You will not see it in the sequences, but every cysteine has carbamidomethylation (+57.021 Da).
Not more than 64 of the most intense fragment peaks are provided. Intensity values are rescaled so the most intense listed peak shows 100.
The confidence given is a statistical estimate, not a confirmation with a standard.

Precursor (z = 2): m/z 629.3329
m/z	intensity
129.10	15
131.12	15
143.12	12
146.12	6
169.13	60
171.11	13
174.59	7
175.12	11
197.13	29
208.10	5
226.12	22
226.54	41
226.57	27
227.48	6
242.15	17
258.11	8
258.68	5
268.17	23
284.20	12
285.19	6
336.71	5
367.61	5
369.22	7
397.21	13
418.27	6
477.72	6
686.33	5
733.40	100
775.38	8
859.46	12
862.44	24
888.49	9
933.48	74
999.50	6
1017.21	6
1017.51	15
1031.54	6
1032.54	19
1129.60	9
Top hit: GAPVAEPYAVQR
Certainty: confident, 99%
Not ruled out: none
Modified residues: none
Formula: C56H88N16O17
Measured neutral mass: 1256.651 Da
Order not shown by the fragments: G1-A2, P7-Q11
Assigned peaks:
y1 175.12
b3 226.12
int. APV 268.17
int. PVAE 397.21
y6 733.40
y7 862.44
y8 933.48
y9 1032.54
y10 1129.60

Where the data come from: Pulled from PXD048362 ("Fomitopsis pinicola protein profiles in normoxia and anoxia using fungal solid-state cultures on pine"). This sample is of Fomitopsis pinicola origin. Protease: trypsin. The mass spectrometer used for acquisition was Orbitrap Exploris 480.